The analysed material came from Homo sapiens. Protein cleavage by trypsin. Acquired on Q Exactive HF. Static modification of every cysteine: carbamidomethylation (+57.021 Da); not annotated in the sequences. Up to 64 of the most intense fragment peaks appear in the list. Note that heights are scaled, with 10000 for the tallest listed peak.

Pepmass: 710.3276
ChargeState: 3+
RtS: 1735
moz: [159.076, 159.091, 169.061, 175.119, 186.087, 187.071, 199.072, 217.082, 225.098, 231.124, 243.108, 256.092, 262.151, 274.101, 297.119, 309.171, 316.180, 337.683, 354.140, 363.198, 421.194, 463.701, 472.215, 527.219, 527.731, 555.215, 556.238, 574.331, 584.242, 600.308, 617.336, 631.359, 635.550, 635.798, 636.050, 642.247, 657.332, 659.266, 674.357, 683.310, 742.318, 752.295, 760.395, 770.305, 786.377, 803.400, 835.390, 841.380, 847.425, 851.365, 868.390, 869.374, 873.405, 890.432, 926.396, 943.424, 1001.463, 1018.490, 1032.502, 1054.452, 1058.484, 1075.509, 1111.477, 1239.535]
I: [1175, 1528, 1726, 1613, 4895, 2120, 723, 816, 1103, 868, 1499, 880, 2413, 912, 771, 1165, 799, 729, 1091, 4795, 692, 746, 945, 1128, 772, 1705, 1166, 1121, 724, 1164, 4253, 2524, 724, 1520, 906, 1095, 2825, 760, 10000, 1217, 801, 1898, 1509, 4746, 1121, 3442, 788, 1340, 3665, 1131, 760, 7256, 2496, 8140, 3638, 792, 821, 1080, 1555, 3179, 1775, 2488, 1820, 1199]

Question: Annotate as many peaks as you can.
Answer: y1+ +R at 175.119; y2+ +S at 262.151; y3+ +T at 363.198; y5+ +PR[+0.9840] at 617.336; y5++ at 309.171; y6+ +G at 674.357; y6++ at 337.683; y7+ +E at 803.400; y8+ +S at 890.432; y9+ +Q at 1018.490; y10+ +G at 1075.509; b2+ +AD at 187.071; b3+ +S at 274.101; b6+ +SGH at 555.215; b7+ +S at 642.247; b8+ +Q at 770.305; b9+ +V at 869.374; b10+ +G at 926.396; b10++ at 463.701; b11+ +Q at 1054.452; b11++ at 527.731; b12+ +G at 1111.477; b12++ at 556.238; b13+ +Q at 1239.535; y5-NH3+ at 600.308; y6-NH3+ at 657.332; y7-NH3+ at 786.377; y8-NH3+ at 873.405; y9-NH3+ at 1001.463; y10-NH3+ at 1058.484; b2-H2O+ at 169.061; b3-H2O+ at 256.092; b8-H2O+ at 752.295; b9-H2O+ at 851.365; a2+ at 159.076; a6+ at 527.219; a9+ at 841.380; int. GQ at 186.087; int. SE-H2O at 199.072; int. SE at 217.082; int. HS at 225.098; int. GQG at 243.108

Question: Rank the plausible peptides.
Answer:
  ADSSGHSQVGQGQSEGPR[+0.9840]TSR (prob. 90%)

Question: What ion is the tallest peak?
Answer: The peak at m/z 674.357 is the ion y6+, which here means the last 6 residues (GPRTSR), charge 1+.